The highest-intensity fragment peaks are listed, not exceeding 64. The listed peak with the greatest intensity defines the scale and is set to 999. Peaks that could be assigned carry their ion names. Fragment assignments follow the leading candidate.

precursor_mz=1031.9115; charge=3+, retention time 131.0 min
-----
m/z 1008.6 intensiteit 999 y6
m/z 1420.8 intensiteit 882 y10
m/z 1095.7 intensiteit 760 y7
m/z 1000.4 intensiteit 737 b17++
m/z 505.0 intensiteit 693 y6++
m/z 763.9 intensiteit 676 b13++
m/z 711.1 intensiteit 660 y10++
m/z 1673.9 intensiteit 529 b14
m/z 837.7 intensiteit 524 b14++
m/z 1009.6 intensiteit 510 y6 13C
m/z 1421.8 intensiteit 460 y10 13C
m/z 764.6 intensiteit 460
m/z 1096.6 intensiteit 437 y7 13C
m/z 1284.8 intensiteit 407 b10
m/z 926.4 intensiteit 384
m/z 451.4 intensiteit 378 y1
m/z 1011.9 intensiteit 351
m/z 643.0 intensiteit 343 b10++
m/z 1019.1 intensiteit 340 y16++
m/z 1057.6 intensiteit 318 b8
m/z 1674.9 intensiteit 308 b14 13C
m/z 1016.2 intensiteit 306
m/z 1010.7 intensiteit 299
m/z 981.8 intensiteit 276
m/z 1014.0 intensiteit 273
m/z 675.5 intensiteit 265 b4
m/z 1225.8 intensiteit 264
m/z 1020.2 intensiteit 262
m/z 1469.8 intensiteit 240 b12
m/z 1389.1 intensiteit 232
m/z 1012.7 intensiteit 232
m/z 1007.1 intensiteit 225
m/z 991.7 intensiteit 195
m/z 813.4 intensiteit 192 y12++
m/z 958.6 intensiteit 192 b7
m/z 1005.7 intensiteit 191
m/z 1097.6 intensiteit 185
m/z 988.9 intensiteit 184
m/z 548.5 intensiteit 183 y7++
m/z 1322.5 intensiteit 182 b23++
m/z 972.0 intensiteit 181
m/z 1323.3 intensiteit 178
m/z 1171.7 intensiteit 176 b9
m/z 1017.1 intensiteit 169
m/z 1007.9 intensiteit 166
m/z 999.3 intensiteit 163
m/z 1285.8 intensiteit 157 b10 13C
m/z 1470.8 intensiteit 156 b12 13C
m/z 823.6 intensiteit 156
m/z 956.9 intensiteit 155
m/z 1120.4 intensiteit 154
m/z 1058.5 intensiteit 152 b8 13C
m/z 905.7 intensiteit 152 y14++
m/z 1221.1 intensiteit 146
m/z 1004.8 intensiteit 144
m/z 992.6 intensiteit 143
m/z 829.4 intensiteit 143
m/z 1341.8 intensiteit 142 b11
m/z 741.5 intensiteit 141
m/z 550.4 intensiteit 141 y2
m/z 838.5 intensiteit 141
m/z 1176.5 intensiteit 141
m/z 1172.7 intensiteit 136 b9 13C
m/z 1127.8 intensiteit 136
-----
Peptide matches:
  (tmtpro)-LAADPSVVNLGQGFPDISPPTYVK(tmtpro) (99%)
Modifications: a TMTpro tag on the N-terminus and a TMTpro tag on K24
Monoisotopic mass: 3092.7043 Da
Backbone bonds with an ion: 13 of 23
Taxon: Homo sapiens
Precursor neutral mass: 3092.713 Da
Order taken from the database: L1-D4, P5-V7, P15-I17, P19-Y22

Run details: The biological source of the sample is Homo sapiens. Recorded for this sample: strain: HEK293T; material: cultured cells; extract: AHA-labelled newly synthesized proteins, streptavidin enrichment. The digestion used trypsin. For these measurements the instrument was Orbitrap Fusion Lumos and fragmentation was done by CID. Low-resolution MS/MS; allow 0.5 m/z on fragment masses.